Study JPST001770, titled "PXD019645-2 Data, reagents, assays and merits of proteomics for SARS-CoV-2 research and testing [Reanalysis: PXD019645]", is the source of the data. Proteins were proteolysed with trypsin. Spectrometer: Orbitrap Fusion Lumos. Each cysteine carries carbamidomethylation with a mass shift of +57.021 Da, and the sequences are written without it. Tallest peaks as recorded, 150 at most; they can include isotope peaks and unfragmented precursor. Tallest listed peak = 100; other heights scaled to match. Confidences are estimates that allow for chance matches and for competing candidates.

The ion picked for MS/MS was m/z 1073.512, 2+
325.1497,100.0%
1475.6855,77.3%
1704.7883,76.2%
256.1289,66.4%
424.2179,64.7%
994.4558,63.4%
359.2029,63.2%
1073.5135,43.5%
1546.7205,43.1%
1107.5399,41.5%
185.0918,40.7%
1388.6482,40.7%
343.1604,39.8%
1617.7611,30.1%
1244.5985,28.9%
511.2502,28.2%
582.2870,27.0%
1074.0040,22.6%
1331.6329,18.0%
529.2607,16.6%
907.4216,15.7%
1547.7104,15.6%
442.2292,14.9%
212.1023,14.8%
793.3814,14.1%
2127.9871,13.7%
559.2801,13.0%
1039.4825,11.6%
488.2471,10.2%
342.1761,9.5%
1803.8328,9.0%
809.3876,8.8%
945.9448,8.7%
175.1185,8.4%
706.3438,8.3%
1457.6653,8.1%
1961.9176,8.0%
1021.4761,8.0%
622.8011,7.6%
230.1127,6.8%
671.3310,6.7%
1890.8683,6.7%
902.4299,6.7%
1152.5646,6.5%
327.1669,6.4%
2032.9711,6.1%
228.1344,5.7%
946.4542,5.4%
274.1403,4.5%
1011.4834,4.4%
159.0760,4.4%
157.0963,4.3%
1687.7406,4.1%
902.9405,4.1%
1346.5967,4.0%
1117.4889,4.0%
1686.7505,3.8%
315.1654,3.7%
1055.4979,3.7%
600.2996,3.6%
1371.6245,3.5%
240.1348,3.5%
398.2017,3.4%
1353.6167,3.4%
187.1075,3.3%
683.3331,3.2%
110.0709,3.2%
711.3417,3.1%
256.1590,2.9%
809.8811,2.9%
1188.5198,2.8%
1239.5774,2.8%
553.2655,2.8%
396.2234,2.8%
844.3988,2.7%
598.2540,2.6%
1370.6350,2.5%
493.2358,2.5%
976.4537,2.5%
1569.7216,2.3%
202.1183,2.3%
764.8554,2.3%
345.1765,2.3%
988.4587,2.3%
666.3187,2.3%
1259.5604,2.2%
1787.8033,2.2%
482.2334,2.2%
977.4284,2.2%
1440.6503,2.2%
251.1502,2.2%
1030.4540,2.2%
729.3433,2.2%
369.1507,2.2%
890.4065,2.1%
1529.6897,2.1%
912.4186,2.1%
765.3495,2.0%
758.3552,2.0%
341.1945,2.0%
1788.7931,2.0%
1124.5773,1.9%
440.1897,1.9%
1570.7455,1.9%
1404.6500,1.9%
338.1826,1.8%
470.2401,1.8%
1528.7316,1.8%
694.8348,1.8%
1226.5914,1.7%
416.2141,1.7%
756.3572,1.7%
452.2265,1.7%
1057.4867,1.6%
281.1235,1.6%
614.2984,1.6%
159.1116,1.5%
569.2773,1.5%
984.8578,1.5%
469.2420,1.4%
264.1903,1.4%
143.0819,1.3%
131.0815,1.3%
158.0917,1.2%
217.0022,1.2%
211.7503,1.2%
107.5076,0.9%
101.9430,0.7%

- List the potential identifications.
  (ac)-AAASVSAASGSHLSNSFAEPSR
Probability correct: 99%
Lower-ranked matches: -

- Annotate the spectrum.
  immonium H at 110.0709, int AS-CO at 131.0815, int AA at 143.0819, a2 at 157.0963, y1-NH3 at 158.0917, int AS at 159.0760, int SV-CO at 159.1116, y1 at 175.1185, b2 at 185.0918, int SV at 187.1075, int AAS-H2O at 212.1023, a3 at 228.1344, int AAS at 230.1127, int HL at 251.1502, b3 at 256.1289, int SVS at 274.1403, a4 at 315.1654, b4-H2O at 325.1497, int SHL at 338.1826, y3-H2O at 341.1945, y3-NH3 at 342.1761, b4 at 343.1604, int ASVS at 345.1765, y3 at 359.2029, int SGSH at 369.1507, b5-H2O at 424.2179, b5 at 442.2292, int HLSN at 452.2265, y4-H2O at 470.2401, y4 at 488.2471, b6-H2O at 511.2502, b6 at 529.2607, y5 at 559.2801, b7-H2O at 582.2870, b7 at 600.2996, y11-NH3²⁺ at 614.2984, y11²⁺ at 622.8011, y12²⁺ at 666.3187, b8 at 671.3310, y13²⁺ at 694.8348, y6 at 706.3438, y14-H2O²⁺ at 729.3433, b9 at 758.3552, y15-H2O²⁺ at 764.8554, y7 at 793.3814, y16²⁺ at 809.3876, y17-NH3²⁺ at 844.3988, y8-NH3 at 890.4065, b11 at 902.4299, y8 at 907.4216, y19²⁺ at 945.9448, y19²⁺ iso1 at 946.4542, y9-H2O at 976.4537, y9-NH3 at 977.4284, y9 at 994.4558, a12 at 1011.4834, b12-H2O at 1021.4761, b12 at 1039.4825, prec²⁺ at 1073.5135, y10 at 1107.5399, b13 at 1152.5646, y11-H2O at 1226.5914, b14 at 1239.5774, y11 at 1244.5985, y12 at 1331.6329, b15 at 1353.6167, y13-H2O at 1370.6350, y13-NH3 at 1371.6245, y13 at 1388.6482, b16 at 1440.6503, y14-H2O at 1457.6653, y14 at 1475.6855, y15-H2O at 1528.7316, y15-NH3 at 1529.6897, y15 at 1546.7205, y15 iso1 at 1547.7104, b17-H2O at 1569.7216, y16 at 1617.7611, y17-H2O at 1686.7505, y17-H2O iso1 at 1687.7406, y17 at 1704.7883, b19 at 1787.8033, b19 iso1 at 1788.7931, y18 at 1803.8328, y19 at 1890.8683, y20 at 1961.9176, y21 at 2032.9711

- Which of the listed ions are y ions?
  y1, y3, y4, y5, y6, y7, y8, y9, y10, y11, y12, y13, y14, y15, y16, y17, y18, y19, y20 and y21.

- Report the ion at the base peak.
  It is b4-H2O at m/z 325.1497: the first 4 residues (AAAS), charge 1+ after loss of water.

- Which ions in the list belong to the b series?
  b2, b3, b4, b5, b6, b7, b8, b9, b11, b12, b13, b14, b15, b16 and b19.

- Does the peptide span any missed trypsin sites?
  Missed cleavages: none.